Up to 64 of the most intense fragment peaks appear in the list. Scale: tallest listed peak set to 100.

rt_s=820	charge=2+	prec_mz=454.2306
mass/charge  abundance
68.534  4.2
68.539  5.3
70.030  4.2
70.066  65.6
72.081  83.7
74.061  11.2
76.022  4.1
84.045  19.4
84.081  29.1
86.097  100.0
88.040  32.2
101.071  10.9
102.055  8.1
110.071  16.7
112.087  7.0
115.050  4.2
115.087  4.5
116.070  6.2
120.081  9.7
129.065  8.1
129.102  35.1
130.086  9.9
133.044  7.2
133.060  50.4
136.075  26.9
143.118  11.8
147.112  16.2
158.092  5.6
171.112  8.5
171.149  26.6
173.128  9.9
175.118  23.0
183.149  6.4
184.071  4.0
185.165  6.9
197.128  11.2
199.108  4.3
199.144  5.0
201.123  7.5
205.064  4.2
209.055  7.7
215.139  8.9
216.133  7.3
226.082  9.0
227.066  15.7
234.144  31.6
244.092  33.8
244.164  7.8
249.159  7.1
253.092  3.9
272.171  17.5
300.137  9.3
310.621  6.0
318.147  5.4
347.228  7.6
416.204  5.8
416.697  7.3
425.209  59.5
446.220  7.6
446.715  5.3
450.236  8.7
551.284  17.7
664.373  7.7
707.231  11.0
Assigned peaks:
- 74.061: immonium T
- 84.045: immonium Q-NH3
- 84.081: immonium K-NH3
- 86.097: immonium L/I
- 88.040: a1
- 101.071: immonium Q
- 129.102: y1-H2O
- 130.086: y1-NH3
- 147.112: y1
- 216.133: y2-H2O
- 226.082: b2-H2O
- 227.066: b2-NH3
- 234.144: y2
- 244.092: b2
- 300.137: internal ITC-H2O
- 318.147: internal ITC
- 347.228: y3
- 450.236: y4
- 551.284: y5
- 664.373: y6
Hits:
1. DQITCISK	very strong
Molecular formula: C37H66N10O14S; Monoisotopic mass: 906.4481 Da; Precursor mass error: -1.6 ppm; Intensity explained: 41%; Taxon: Homo sapiens; Measured neutral mass: 906.447 Da; Order taken from the database: D1-Q2

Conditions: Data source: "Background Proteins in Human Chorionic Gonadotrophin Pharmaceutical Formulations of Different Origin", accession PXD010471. The sample analysed here came from Homo sapiens. The protein sample was treated with trypsin for digestion. Fragment spectra were generated by HCD and measured on Q Exactive.